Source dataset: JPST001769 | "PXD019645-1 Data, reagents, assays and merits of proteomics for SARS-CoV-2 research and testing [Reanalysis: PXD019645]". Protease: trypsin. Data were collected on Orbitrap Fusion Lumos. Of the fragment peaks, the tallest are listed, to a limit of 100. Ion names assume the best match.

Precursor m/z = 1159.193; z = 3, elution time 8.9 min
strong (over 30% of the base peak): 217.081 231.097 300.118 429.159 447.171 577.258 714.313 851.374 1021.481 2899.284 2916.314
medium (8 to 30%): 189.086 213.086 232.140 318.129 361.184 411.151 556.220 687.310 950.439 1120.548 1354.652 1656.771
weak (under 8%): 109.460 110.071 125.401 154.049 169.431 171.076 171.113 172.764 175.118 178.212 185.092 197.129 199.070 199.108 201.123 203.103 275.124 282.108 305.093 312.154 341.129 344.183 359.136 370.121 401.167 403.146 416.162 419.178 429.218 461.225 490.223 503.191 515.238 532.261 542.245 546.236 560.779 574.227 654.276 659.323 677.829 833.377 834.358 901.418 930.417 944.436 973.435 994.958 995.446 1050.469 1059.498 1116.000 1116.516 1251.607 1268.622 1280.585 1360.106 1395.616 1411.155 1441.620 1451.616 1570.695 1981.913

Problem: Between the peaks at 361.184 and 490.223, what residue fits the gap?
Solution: The difference is 129.039, which corresponds to glutamate (E), residue mass 129.043.

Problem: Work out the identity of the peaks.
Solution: 175.118 y1 +R | 232.140 y2 +G | 361.184 y3 +E | 490.223 y4 +E | 577.258 y5 +S | 714.313 y6 +H | 851.374 y7 +H | 950.439 y8 +V | 1021.481 y9 +A | 1120.548 y10 +V | 560.779 y10++ | 1354.652 y12 +SF | 677.829 y12++ | 1656.771 y15 +SSQ | 2916.314 y27 | 217.081 b2 +SE | 318.129 b3 +T | 447.171 b4 +E | 2899.284 b27 | 199.070 b2-H2O | 300.118 b3-H2O | 429.159 b4-H2O | 542.245 b5-H2O | 189.086 a2 | 419.178 a4 | 171.113 int VA | 185.092 int TT-H2O | 199.108 int PT | 203.103 int TT | 213.086 int ET-H2O | 231.097 int ET | 275.124 int HH | 305.093 int C(cam)GS | 341.129 int PTC(cam)-H2O | 344.183 int TEI | 359.136 int PTC(cam) | 403.146 int SEEG | 416.162 int PTC(cam)G | 461.225 int VHHS | 503.191 int PTC(cam)GS | 574.227 int PTC(cam)GSA | 110.071 imm. H

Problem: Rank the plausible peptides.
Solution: SETEIPTC(cam)GSALNQTTESSQSFVAVHHSEEGR (99%)

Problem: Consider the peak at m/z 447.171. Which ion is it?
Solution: Identity of m/z 447.171: b4 - the first 4 residues (SETE), charge 1+.

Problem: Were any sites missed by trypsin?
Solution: No.

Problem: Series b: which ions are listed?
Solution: b2, b3, b4 and b27.